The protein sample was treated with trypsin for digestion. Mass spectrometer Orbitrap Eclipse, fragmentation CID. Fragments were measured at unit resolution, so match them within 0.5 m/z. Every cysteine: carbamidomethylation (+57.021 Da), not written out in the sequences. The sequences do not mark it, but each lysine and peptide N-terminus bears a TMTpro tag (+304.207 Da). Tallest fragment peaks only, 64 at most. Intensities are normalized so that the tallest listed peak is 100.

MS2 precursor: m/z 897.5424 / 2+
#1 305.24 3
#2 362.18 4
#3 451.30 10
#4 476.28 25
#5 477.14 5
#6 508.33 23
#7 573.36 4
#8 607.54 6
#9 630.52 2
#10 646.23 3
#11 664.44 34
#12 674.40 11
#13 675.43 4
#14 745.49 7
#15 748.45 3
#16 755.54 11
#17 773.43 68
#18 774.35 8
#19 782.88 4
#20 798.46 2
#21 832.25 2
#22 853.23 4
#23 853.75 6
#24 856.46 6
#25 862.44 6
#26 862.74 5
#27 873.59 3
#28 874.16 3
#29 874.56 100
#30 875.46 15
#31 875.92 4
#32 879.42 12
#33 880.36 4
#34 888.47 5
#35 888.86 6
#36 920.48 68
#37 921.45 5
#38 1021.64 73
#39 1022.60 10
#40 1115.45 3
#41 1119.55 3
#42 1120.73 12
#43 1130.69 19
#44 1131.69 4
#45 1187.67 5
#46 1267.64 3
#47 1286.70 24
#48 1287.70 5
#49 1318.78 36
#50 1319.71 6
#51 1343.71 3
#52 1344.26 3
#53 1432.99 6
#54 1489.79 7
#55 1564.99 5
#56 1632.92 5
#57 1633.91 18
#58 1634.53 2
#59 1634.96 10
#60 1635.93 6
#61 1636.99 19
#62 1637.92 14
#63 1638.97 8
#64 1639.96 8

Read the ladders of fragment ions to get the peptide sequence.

The precursor at m/z 897.5424, charge 2+, has a neutral mass of 1793.070 Da.

y series, read from the C-terminus, beginning at water plus a proton (19.018):
y1 451.30: +432.28 = K(+304.21)
y2 508.33: +57.03 = G
y3 607.54: +99.21 = V
y4 664.44: +56.90 = G
y6 874.56: +210.12 = tentatively L/I + P, order unknown
y7 1021.64: +147.08 = F
y8 1120.73: +99.09 = V
y10 1318.78: +198.05 = tentatively P + T, or V + V, order unknown
y11 1432.99: +114.21 = N
MH+ - last y ion: 361.09 = G with the terminal +304.21

b series, read from the N-terminus, beginning at a proton (1.007):
b1 362.18: +361.17 = G with the terminal +304.21
b2 476.28: +114.10 = N
b3 573.36: +97.08 = P
b4 674.40: +101.04 = T
b5 773.43: +99.03 = V
b6 920.48: +147.05 = F
b8 1130.69: +210.21 = tentatively L/I + P, order unknown
b9 1187.67: +56.98 = G
b10 1286.70: +99.03 = V
b11 1343.71: +57.01 = G
Delta (MH+ - H2O - last b): 432.36 = K(+304.21)

What the steps support is GNPTVF(210.21 Da)GVGK; they leave the rest open.

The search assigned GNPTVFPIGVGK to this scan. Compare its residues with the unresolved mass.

Gap 210.21 -> PI (210.137)
The peptide's calculated mass is 1793.070 Da.

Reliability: 99%
Ion assignments:
362.18 b(1)
451.30 y(1)
476.28 b(2)
477.14 b(2) isotope
508.33 y(2)
573.36 b(3)
607.54 y(3)
664.44 y(4)
674.40 b(4)
675.43 b(4) isotope
745.49 a(5)
755.54 b(5)-H2O
773.43 b(5)
774.35 b(5) isotope
874.56 y(6)
875.46 y(6) isotope
888.47 precursor-H2O²⁺
920.48 b(6)
921.45 b(6) isotope
1021.64 y(7)
1022.60 y(7) isotope
1120.73 y(8)
1130.69 b(8)
1131.69 b(8) isotope
1187.67 b(9)
1286.70 b(10)
1287.70 b(10) isotope
1318.78 y(10)
1319.71 y(10) isotope
1343.71 b(11)
1432.99 y(11)